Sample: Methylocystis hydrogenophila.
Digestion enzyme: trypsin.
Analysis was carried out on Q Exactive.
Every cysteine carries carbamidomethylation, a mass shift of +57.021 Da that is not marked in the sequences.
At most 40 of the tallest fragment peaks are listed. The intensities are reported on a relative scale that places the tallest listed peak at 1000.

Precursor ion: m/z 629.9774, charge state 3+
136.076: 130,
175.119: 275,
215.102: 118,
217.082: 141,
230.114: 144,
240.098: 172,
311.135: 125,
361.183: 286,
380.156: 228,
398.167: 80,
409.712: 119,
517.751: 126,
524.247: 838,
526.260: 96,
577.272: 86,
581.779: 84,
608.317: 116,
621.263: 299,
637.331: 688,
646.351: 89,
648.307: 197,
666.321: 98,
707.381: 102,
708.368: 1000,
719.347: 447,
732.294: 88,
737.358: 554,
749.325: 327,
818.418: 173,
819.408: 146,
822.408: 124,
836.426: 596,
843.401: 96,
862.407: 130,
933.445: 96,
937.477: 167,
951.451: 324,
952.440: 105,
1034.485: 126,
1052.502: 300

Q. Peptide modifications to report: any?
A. No, nothing to report.

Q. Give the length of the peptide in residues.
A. The peptide has 17 residues.

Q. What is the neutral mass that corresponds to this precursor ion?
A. 1886.910 Da [(m/z − 1.00728) × 3].

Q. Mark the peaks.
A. 136.076: Y immonium; 175.119: y1; 215.102: int. VD; 217.082: int. DT; 230.114: int. TQ; 361.183: y3; 409.712: b8-H2O++; 517.751: b10-H2O++; 524.247: y4; 577.272: b5-H2O; 581.779: b11-H2O++; 608.317: int. PRPDAA; 637.331: y5; 648.307: b6-H2O; 666.321: b6; 708.368: y6; 719.347: b7-H2O; 737.358: b7; 818.418: b8-H2O; 822.408: y15-H2O++; 836.426: b8; 933.445: b9-H2O; 937.477: y8; 951.451: b9; 1034.485: b10-H2O; 1052.502: b10

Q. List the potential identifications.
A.
- EPRPDAAVDTQAIYGER (99%)

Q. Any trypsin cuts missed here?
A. Zero missed sites.

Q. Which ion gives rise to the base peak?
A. The identity of the m/z 708.368 peak is y6: the last 6 residues (AIYGER), charge 1+.